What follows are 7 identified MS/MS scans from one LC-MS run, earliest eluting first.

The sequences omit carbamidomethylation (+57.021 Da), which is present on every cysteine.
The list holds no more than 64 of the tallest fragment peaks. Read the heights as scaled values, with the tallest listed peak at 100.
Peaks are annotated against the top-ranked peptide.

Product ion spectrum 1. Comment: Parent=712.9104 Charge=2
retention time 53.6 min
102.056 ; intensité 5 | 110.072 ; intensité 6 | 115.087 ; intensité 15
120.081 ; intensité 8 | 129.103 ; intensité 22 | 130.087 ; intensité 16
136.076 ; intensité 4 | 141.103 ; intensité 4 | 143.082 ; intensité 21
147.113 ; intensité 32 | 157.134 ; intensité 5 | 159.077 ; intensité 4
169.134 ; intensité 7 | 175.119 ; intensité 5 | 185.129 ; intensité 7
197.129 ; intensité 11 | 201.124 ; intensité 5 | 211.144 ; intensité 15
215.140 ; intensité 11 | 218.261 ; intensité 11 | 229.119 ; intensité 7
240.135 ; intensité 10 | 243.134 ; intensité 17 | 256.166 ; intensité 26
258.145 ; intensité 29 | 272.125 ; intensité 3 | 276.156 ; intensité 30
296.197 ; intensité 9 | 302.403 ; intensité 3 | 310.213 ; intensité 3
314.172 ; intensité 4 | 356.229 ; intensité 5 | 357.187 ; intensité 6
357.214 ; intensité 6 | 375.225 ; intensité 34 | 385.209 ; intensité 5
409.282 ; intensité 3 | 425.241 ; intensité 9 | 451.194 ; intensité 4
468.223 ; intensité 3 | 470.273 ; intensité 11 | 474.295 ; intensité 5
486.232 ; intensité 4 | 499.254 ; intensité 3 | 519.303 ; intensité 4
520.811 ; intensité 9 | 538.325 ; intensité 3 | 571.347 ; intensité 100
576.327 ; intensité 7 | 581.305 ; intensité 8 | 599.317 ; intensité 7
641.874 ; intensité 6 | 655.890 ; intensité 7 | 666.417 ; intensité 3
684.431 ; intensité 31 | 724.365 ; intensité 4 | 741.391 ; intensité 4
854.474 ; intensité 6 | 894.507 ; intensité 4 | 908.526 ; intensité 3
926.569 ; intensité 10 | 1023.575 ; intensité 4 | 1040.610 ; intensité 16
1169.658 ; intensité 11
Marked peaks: 147.113: y_1, 276.156: y_2, 375.225: y_3, 474.295: y_4, 571.347: y_5, 684.431: y_6, 926.569: y_7, 1040.610: y_8, 520.811: y_8^2, 1169.658: y_9, 641.874: y_10^2, 143.082: b_2, 256.166: b_3, 385.209: b_4, 499.254: b_5, 741.391: b_6, 854.474: b_7, 129.103: y_1-18, 130.087: y_1-17, 258.145: y_2-18, 357.214: y_3-18, 666.417: y_6-18, 576.327: y_9-18^2, 724.365: b_6-17, 115.087: a_2, 157.134: int. AL-28, 169.134: int. PV-28, 185.129: int. AL, 197.129: int. PV, 201.124: int. VE-28, 211.144: int. LP, 215.140: int. LE-28, 229.119: int. VE, 243.134: int. LE, 296.197: int. PVV, 310.213: int. LPV, 314.172: int. ALE, 356.229: int. K[GG]L, 357.187: int. NK[GG], 409.282: int. LPVV, 425.241: int. PVVE, 468.223: int. ENK[GG]-18, 470.273: int. NK[GG]L, 486.232: int. ENK[GG], 599.317: int. LENK[GG], 102.056: imm(E)
Sequence: AALENK[GG]LPVVEK
Est. probability: 99%

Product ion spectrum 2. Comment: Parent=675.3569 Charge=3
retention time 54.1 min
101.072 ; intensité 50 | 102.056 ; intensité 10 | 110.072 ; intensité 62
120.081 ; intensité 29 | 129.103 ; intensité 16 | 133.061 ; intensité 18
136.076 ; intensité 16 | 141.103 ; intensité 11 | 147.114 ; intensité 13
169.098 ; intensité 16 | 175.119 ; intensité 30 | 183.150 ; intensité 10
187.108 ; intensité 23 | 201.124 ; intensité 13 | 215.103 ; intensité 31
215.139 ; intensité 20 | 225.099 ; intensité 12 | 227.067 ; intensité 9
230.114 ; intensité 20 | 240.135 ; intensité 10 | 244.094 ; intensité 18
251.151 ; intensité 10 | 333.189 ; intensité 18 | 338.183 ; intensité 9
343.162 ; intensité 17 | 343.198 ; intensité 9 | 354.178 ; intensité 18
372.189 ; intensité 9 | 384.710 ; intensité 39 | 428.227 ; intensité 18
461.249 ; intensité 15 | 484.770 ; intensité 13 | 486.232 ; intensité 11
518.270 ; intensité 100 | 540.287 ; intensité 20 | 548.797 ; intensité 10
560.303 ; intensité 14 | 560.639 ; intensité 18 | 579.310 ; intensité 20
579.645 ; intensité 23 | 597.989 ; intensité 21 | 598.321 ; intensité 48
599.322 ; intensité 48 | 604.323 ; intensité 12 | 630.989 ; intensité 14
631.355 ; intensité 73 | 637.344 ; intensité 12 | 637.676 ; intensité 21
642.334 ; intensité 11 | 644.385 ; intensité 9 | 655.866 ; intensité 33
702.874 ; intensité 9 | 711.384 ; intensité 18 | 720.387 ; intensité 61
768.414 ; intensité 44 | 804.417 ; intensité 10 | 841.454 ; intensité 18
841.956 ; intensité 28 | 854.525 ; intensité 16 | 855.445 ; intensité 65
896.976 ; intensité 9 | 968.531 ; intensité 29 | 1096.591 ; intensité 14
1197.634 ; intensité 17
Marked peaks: 175.119: y_1, 333.189: y_3, 461.249: y_4, 518.270: y_5, 631.355: y_6, 768.414: y_7, 384.710: y_7^2, 855.445: y_8, 428.227: y_8^2, 968.531: y_9, 484.770: y_9^2, 1096.591: y_10, 548.797: y_10^2, 1197.634: y_11, 599.322: y_11^2, 655.866: y_12^2, 720.387: y_13^2, 841.454: y_14^2, 642.334: y_16^3, 215.103: b_2, 343.162: b_3, 540.287: y_10-17^2, 711.384: y_13-18^2, 896.976: y_15-17^2, 187.108: a_2, 201.124: int. LS, 215.139: int. IT, 225.099: int. SH, 230.114: int. TQ, 244.094: int. DQ, 251.151: int. HL, 338.183: int. LSH, 343.198: int. ITQ, 354.178: int. K[GG]E-18, 372.189: int. K[GG]E, 486.232: int. DQK[GG], 101.072: imm(Q), 102.056: imm(E), 110.072: imm(H), 841.956: y_14^2 13C
Sequence: VDQK[GG]EITQLSHLGQGTR
Est. probability: 99%

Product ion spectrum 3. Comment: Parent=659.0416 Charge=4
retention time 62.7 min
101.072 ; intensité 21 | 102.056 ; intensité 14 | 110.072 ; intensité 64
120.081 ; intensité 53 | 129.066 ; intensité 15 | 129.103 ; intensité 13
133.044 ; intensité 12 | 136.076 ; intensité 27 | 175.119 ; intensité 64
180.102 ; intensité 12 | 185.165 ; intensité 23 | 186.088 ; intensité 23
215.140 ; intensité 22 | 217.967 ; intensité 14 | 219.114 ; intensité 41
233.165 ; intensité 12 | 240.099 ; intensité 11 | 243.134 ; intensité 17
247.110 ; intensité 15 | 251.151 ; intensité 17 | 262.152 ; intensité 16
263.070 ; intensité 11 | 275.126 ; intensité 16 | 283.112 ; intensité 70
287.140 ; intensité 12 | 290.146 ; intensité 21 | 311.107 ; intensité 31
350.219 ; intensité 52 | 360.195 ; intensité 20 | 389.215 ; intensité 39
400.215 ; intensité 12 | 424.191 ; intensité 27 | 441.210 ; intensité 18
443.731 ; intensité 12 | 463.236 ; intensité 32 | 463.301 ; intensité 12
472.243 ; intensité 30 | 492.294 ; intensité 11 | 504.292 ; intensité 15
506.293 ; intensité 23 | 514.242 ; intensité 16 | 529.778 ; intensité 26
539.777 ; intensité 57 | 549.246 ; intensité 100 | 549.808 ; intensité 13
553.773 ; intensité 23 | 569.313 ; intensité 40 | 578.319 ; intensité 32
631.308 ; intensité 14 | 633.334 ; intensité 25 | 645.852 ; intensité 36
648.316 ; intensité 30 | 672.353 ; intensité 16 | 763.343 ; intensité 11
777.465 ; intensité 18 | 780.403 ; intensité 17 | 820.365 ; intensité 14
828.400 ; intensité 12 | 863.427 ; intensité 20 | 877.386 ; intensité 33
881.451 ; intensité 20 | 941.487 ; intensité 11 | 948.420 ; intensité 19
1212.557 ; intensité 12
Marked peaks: 175.119: y_1, 290.146: y_2, 389.215: y_3, 549.246: y_4, 275.126: y_4^2, 648.316: y_5, 763.343: y_6, 820.365: y_7, 877.386: y_8, 948.420: y_9, 311.107: b_2, 424.191: b_3, 247.110: b_2-64, 360.195: b_3-64, 283.112: a_2, 186.088: int. AGG, 101.072: imm(Q), 102.056: imm(E), 110.072: imm(H), 120.081: imm(F), 133.044: imm(C(cam)), 136.076: imm(Y)
Sequence: M[Oxidation]YLEQSDFHEK[GG]FAGGDVCVDR
Est. probability: 99%

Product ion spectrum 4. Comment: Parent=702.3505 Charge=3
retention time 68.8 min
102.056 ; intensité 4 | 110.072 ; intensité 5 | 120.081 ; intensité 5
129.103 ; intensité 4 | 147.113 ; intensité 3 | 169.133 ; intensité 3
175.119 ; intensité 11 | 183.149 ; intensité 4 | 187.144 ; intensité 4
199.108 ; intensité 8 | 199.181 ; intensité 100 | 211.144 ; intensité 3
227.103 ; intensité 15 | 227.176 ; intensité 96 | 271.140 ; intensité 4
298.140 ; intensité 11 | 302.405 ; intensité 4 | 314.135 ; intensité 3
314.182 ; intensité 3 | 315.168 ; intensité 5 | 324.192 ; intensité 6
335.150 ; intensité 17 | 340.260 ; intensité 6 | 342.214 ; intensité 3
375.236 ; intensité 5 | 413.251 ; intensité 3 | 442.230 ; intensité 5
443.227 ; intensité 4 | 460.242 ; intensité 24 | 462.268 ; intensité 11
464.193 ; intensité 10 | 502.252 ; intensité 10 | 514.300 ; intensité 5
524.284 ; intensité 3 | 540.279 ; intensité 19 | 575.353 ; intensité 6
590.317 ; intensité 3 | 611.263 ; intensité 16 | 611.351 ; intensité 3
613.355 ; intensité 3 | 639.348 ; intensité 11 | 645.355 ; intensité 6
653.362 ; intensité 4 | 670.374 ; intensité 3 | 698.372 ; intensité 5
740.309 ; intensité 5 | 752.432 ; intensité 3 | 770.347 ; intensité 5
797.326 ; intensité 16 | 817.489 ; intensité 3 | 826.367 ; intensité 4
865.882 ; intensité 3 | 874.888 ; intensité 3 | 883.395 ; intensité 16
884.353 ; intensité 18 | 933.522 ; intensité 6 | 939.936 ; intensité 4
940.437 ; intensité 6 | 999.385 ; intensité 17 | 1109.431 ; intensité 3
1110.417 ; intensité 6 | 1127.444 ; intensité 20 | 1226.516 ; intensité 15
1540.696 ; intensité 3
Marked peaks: 175.119: y_1, 335.150: y_2, 464.193: y_3, 611.263: y_4, 740.309: y_5, 797.326: y_6, 884.353: y_7, 999.385: y_8, 1127.444: y_9, 1226.516: y_10, 770.347: y_12^2, 883.395: y_14^2, 939.936: y_15^2, 227.176: b_2, 340.260: b_3, 611.351: b_10^2, 1109.431: y_9-18, 1110.417: y_9-17, 874.888: y_14-17^2, 199.181: a_2, 183.149: int. LP-28, 199.108: int. PE-28, 211.144: int. LP, 227.103: int. PE, 298.140: int. PEA, 314.182: int. AK[GG], 342.214: int. K[GG]V, 413.251: int. AK[GG]V, 443.227: int. EAK[GG], 540.279: int. PEAK[GG], 639.348: int. PEAK[GG]V, 102.056: imm(E), 120.081: imm(F), 940.437: y_15^2 13C
Sequence: LILPEAK[GG]VQDSGEFECR
Est. probability: 99%

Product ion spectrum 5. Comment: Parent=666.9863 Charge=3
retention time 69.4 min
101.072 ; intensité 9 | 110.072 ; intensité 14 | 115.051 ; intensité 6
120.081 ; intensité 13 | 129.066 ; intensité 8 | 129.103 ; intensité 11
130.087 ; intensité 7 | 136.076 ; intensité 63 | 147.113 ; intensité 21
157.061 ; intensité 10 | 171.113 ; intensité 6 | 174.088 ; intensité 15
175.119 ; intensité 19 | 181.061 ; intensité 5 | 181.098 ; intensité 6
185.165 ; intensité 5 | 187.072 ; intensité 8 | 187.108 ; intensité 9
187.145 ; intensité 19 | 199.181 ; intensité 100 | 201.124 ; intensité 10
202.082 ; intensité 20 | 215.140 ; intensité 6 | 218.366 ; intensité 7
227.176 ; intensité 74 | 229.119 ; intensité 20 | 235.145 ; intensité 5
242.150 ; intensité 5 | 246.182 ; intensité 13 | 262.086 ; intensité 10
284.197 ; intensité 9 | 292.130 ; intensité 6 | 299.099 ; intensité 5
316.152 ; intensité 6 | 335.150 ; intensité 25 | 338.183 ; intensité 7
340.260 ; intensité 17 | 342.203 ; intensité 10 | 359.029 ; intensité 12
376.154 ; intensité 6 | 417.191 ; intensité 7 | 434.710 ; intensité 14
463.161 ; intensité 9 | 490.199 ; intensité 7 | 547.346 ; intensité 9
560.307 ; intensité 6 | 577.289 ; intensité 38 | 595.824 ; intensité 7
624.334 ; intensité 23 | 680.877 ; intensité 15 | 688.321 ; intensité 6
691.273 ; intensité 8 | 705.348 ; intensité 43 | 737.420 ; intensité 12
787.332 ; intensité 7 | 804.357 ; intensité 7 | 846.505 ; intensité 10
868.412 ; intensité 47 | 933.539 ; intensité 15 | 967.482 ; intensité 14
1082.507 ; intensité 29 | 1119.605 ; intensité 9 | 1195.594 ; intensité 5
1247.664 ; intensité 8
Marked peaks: 175.119: y_1, 335.150: y_2, 577.289: y_3, 705.348: y_4, 868.412: y_5, 434.710: y_5^2, 967.482: y_6, 1082.507: y_7, 1195.594: y_8, 202.082: b_2, 463.161: b_4, 691.273: b_6, 804.357: b_7, 688.321: y_4-17, 299.099: b_3-17, 787.332: b_7-17, 174.088: a_2, 342.203: int. LDL, 376.154: int. M[Oxidation]LD, 490.199: int. NM[Oxidation]LD, 101.072: imm(Q), 136.076: imm(Y)
Sequence: NSNM[Oxidation]LDLIDVYQK[GG]CR
Est. probability: 99%

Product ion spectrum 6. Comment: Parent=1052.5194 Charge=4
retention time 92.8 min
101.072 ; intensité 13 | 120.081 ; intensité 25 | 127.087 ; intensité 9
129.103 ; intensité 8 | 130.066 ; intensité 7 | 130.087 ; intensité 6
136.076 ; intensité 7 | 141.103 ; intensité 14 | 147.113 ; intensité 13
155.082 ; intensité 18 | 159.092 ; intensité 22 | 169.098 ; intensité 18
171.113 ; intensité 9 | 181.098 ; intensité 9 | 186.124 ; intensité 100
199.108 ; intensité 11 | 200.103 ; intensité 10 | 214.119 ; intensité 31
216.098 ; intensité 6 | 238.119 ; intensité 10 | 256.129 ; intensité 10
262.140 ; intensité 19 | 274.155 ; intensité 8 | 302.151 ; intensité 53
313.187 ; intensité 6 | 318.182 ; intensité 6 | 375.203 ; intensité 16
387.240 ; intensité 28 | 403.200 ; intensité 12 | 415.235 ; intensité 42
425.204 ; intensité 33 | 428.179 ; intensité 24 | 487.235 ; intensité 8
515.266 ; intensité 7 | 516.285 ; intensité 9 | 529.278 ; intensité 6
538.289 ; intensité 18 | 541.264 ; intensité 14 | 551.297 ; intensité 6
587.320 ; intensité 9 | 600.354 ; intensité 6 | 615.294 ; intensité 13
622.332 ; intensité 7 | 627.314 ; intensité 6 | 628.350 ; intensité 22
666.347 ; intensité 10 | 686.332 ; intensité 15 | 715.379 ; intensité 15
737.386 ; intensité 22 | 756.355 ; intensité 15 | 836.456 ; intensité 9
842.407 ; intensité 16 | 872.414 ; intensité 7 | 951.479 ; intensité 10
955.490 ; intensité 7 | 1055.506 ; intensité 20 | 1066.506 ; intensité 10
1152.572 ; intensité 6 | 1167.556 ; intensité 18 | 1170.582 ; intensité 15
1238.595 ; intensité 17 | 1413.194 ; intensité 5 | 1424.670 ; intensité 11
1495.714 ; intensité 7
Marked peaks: 147.113: y_1, 262.140: y_2, 425.204: y_3, 538.289: y_4, 666.347: y_5, 737.386: y_6, 836.456: y_7, 951.479: y_8, 1066.506: y_9, 1167.556: y_10, 1238.595: y_11, 1424.670: y_12, 1495.714: y_13, 214.119: b_2, 515.266: b_5, 628.350: b_6, 129.103: y_1-18, 130.087: y_1-17, 186.124: a_2, 600.354: a_6, 127.087: int. PG-28, 155.082: int. PG, 171.113: int. VA, 181.098: int. PT-18, 199.108: int. PT, 200.103: int. AQ, 216.098: int. TN, 238.119: int. PTG-18, 256.129: int. PTG, 302.151: int. PGF, 313.187: int. LAQ, 318.182: int. GFL, 403.200: int. PTGF, 415.235: int. PGFL, 428.179: int. PTND, 487.235: int. PM[Oxidation]K[GG], 516.285: int. PTGFL, 541.264: int. PTNDL, 587.320: int. PTGFLA, 615.294: int. QPM[Oxidation]K[GG], 686.332: int. PM[Oxidation]K[GG]QA, 872.414: int. PM[Oxidation]K[GG]QAW, 101.072: imm(Q), 120.081: imm(F), 136.076: imm(Y), 159.092: imm(W)
Sequence: NVPGFLPTNDLSQPTGFLAQPM[Oxidation]K[GG]QAWATDDVAQIYDK
Est. probability: 90%

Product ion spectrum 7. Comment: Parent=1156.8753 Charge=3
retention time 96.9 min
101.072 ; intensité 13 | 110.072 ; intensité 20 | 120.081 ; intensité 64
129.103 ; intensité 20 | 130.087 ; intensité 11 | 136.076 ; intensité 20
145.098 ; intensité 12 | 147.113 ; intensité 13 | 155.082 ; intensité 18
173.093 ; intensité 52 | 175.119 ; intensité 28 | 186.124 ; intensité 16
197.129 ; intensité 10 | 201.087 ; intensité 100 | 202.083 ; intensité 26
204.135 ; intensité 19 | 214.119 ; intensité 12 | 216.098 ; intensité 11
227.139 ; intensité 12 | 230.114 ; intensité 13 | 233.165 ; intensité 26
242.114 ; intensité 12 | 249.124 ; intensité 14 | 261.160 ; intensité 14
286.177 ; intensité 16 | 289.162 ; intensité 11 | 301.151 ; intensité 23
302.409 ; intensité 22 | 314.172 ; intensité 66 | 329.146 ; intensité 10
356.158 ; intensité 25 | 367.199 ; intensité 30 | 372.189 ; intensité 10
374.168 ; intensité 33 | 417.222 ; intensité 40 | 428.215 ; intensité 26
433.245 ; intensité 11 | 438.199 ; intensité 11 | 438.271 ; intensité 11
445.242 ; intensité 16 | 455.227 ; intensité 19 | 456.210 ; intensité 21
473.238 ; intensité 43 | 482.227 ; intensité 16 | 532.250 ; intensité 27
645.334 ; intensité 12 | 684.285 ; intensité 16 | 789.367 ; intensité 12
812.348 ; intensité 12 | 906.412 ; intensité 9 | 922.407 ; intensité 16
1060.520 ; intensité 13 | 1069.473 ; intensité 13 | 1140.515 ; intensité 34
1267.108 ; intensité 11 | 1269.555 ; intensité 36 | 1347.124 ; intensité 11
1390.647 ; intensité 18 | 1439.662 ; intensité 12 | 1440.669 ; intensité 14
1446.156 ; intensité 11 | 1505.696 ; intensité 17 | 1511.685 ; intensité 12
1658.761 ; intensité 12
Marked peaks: 147.113: y_1, 204.135: y_2, 367.199: y_3, 482.227: y_4, 684.285: y_6, 812.348: y_7, 1140.515: y_10, 1269.555: y_11, 1439.662: y_13, 201.087: b_2, 314.172: b_3, 129.103: y_1-18, 130.087: y_1-17, 186.124: y_2-18, 173.093: a_2, 286.177: a_3, 216.098: int. QS, 230.114: int. TQ, 233.165: int. LF-28, 249.124: int. FT, 261.160: int. LF, 101.072: imm(Q), 110.072: imm(H), 120.081: imm(F), 136.076: imm(Y), 1440.669: y_13 13C
Sequence: AELFTQSCADLDK[GG]WLHGLESQIQSDDYGK
Est. probability: 90%

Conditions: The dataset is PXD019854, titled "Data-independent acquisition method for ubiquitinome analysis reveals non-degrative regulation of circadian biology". The sample was prepared from Homo sapiens. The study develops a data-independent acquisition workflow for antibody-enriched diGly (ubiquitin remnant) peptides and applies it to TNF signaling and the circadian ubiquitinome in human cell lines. Sample conditions: strain: U2OS; material: cells; treatment: MG132 (proteasome inhibitor); dose: 10 µM; time: 4 h; medium: DMEM with 10% fetal bovine serum; extract: diGly (K-ε-GG) antibody enrichment; fraction: pool P2. Digested with trypsin. Data were collected with HCD fragmentation on Q Exactive.